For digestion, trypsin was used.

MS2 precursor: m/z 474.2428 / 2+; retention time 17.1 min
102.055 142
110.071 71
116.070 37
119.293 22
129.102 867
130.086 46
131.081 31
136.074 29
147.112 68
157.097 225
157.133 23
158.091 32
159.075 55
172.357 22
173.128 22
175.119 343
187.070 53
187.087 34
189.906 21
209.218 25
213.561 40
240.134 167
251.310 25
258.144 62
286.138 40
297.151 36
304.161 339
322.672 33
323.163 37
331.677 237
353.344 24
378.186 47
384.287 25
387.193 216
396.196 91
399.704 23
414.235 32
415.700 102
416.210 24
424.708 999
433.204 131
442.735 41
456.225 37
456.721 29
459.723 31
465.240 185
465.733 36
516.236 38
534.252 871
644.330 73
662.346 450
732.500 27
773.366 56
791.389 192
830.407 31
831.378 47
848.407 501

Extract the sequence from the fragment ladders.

The neutral mass is 946.471 Da for the 2+ precursor at m/z 474.2428.

The y ions, taken from the C-terminus, build up from water plus a proton (19.018):
y1 175.119: +156.101 = R
y2 304.161: +129.042 = E
y3 433.204: +129.043 = E
y4 534.252: +101.048 = T
y5 662.346: +128.094 = K
y6 791.389: +129.043 = E
y7 848.407: +57.018 = G
Step from the final y ion to the whole peptide (MH+): 99.07 = V

b series, N-terminal end first, starting from the mass of a proton (1.007):
b? 157.097: +156.090 = tentatively R, or G + V, order unknown
b? 286.138: +129.041 = E
b? 414.235: +128.097 = K
b? 644.330: +230.095 = tentatively E + T, or M + V, order unknown
b? 773.366: +129.036 = E
Last b ion to whole peptide (MH+, less water): 156.10 = R

Match = VGEKTEER, mass (calc.) = 946.472 Da.

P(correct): 99%
Interpreted peaks:
102.06 immonium E
129.10 a_2+
157.10 b_2+
158.09 y_1-NH3+
159.08 internal-GE-CO
175.12 y_1+
187.07 internal-GE
258.14 b_5++
286.14 b_3+
304.16 y_2+
323.16 y_5-NH3++
331.68 y_5++
378.19 b_7-H2O++
396.20 y_6++
414.24 b_4+
415.70 y_7-H2O++
416.21 internal-GEKT
424.71 y_7++
433.20 y_3+
465.24 parent-H2O++
465.73 parent-NH3++
516.24 y_4-H2O+
534.25 y_4+
644.33 b_6+
662.35 y_5+
773.37 b_7+
791.39 y_6+
830.41 y_7-H2O+
831.38 y_7-NH3+
848.41 y_7+